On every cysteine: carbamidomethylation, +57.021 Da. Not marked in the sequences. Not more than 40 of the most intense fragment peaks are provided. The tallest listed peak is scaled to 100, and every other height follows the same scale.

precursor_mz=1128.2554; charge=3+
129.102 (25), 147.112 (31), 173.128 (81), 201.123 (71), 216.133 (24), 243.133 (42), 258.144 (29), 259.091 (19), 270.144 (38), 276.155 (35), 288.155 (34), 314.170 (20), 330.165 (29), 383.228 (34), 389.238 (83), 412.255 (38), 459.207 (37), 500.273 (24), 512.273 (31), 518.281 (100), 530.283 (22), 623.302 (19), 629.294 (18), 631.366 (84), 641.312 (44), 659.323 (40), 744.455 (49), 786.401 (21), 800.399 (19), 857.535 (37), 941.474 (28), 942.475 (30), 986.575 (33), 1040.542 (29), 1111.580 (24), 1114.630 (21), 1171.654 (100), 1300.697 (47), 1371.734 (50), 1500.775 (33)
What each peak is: y1+ +K at 147.112 | y2+ +E at 276.155 | y3+ +L at 389.238 | y4+ +E at 518.281 | y5+ +L at 631.366 | y6+ +L at 744.455 | y7+ +L at 857.535 | y8+ +E at 986.575 | y9+ +Q at 1114.630 | y10+ +G at 1171.654 | y11+ +E at 1300.697 | y12+ +A at 1371.734 | y13+ +E at 1500.775 | b2+ +TV at 201.123 | b3+ +S at 288.155 | b5+ +LE at 530.283 | b6+ +E at 659.323 | b9+ +PVS at 942.475 | b15++ at 800.399 | y1-H2O+ at 129.102 | y2-H2O+ at 258.144 | y4-H2O+ at 500.273 | b3-H2O+ at 270.144 | b4-H2O+ at 383.228 | b5-H2O+ at 512.273 | b6-H2O+ at 641.312 | a2+ at 173.128 | int. SK at 216.133 | int. LE at 243.133 | int. EE at 259.091 | int. ALE at 314.170 | int. SLE at 330.165 | int. PVSK at 412.255 | int. SLEE at 459.207 | int. PDM[Oxidation]GLV at 629.294
Putative peptide: TVSLEEPVSKPDM[Oxidation]GLVALEAEGQELLLELEK
Reliability: 0.99
Modifications: oxidation on M13; Formula: C148H248N34O53S; Precursor error: -1.0 ppm; Explained intensity: 92%; Protein's organism: Homo sapiens; Observed mass: 3381.744 Da

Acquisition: Derived from Homo sapiens. The proteins underwent trypsin digestion. For these spectra the fragmentation method was HCD.